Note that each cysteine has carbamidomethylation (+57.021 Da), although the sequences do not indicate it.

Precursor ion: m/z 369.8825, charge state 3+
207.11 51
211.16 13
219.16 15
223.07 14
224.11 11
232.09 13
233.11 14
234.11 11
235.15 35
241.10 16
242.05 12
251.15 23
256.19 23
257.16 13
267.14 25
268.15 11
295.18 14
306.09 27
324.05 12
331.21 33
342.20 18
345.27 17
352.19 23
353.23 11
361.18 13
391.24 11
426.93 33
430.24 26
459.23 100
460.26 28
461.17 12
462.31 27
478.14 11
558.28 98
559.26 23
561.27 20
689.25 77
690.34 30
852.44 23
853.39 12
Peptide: LAAYMVGVRK
Confidence in the match: confident
Chemical formula: C50H86N14O12S
Monoisotopic mass: 1106.6270 Da
Mass error: -1.2 ppm
Share of listed intensity explained: 49%
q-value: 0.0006
From protein: Cryptic catabolic NAD-specific glutamate dehydrogenase GudB (gudB, P50735)
Location: 407-416
Species: Bacillus subtilis
Order not fixed by the main ion series: L1-A2, G7-K10
Identified fragments: b3 (256.19) | y6²⁺ (345.27) | y7²⁺ (426.93) | y4 (459.23) | y4 13C (460.26) | y8²⁺ (462.31) | y5 (558.28) | y5 13C (559.26) | y6 (689.25) | y6 13C (690.34) | y7 (852.44) | y7 13C (853.39)

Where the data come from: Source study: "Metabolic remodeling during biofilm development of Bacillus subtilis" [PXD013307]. The sample derives from Bacillus subtilis subsp. subtilis NCIB 3610 = ATCC 6051 = DSM 10. Sample details: strain: NCIB 3610; material: pellicle biofilm cells; time: 32 h. The peptides come from proteins digested with trypsin. The peptide ions were fragmented by HCD. Fragment masses are of low resolution, good to about 0.5 m/z.